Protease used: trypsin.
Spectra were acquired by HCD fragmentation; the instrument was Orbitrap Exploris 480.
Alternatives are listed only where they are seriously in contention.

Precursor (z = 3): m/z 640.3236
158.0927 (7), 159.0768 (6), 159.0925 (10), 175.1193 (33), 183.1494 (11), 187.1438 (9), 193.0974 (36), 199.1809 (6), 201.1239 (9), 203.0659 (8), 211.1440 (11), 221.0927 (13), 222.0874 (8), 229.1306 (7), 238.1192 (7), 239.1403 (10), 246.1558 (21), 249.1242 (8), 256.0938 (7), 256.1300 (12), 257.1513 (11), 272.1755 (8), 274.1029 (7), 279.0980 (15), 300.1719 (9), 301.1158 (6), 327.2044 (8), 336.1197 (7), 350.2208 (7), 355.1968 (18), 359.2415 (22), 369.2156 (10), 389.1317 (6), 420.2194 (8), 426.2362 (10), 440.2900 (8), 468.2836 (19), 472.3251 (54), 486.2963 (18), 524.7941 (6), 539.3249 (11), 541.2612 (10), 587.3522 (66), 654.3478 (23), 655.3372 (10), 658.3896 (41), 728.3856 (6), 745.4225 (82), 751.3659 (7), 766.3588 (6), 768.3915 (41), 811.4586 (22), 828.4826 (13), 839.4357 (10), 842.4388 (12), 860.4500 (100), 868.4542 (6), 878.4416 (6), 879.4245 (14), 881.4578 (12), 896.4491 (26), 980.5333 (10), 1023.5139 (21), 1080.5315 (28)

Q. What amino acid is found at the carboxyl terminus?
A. Arginine, R.

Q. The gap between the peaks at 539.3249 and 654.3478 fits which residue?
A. The difference is 115.0229, which corresponds to aspartate (D), residue mass 115.0269.

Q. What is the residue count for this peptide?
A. 19 amino acid residues.

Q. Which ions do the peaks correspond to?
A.
* 175.1193 = y1
* 246.1558 = y2
* 359.2415 = y3
* 472.3251 = y4
* 587.3522 = y5
* 658.3896 = y6
* 745.4225 = y7
* 860.4500 = y8
* 1023.5139 = y9
* 1080.5315 = y10
* 211.1440 = b2
* 369.2156 = b4
* 468.2836 = b5
* 539.3249 = b6
* 654.3478 = b7
* 768.3915 = b8
* 839.4357 = b9
* 896.4491 = b10
* 158.0927 = y1-NH3
* 229.1306 = y2-NH3
* 842.4388 = y8-H2O
* 751.3659 = b8-NH3
* 878.4416 = b10-H2O
* 879.4245 = b10-NH3
* 183.1494 = a2
* 440.2900 = a5
* 868.4542 = a10
* 159.0768 = internal-SA
* 193.0974 = internal-GY-CO
* 203.0659 = internal-DS
* 221.0927 = internal-GY
* 238.1192 = internal-PSA-H2O
* 256.0938 = internal-DSA-H2O
* 256.1300 = internal-PSA
* 274.1029 = internal-DSA
* 279.0980 = internal-YD
* 301.1158 = internal-ADN
* 336.1197 = internal-GYD
* 355.1968 = internal-PSAV
* 389.1317 = internal-DSAD
* 426.2362 = internal-PSAVA
* 541.2612 = internal-PSAVAD

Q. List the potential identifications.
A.
1. LPSAVADNAGYDSADLIAR (99%)

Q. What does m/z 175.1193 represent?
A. m/z 175.1193 is y1: the last residue (R), charge 1+.